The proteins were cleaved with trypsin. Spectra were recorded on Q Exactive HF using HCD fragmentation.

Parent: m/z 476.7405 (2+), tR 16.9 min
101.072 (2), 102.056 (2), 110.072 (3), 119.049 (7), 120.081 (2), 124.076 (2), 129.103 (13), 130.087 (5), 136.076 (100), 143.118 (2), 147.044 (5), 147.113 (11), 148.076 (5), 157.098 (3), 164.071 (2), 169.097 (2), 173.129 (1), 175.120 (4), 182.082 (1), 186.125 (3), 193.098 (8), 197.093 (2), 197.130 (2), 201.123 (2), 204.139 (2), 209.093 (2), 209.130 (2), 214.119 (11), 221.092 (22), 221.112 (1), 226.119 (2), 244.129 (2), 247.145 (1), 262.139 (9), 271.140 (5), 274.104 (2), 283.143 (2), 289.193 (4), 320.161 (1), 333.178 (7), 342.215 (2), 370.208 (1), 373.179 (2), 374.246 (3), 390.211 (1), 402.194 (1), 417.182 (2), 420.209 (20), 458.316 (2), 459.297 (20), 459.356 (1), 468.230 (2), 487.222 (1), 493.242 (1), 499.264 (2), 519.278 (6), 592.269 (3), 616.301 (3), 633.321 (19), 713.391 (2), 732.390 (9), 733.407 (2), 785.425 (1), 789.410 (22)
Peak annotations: y1 +K = 147.113, y2 +D = 262.139, y3 +A = 333.178, y4 +S = 420.209, y5 +V = 519.278, y6 +N = 633.321, y7 +V = 732.390, y8 +G = 789.410, b2 +YG = 221.092, b3 +V = 320.161, y1-H2O = 129.103, y1-NH3 = 130.087, y2-H2O = 244.129, y4-H2O = 402.194, a2 = 193.098, prec-NH3++ = 468.230, internal GV = 157.098, internal VN-CO = 186.125, internal VN = 214.119, internal GVN = 271.140, internal SAD = 274.104, internal GVNV = 370.208, imm(Y) = 136.076
Top candidate: YGVNVSADK - 99%
PTMs: none; Chemical formula: C41H65N11O15; Calculated mass: 951.4662 Da; Mass error: +0.3 ppm; Matched intensity: 72%; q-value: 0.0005; Neutral mass: 951.466 Da; Order not fixed by the main ion series: none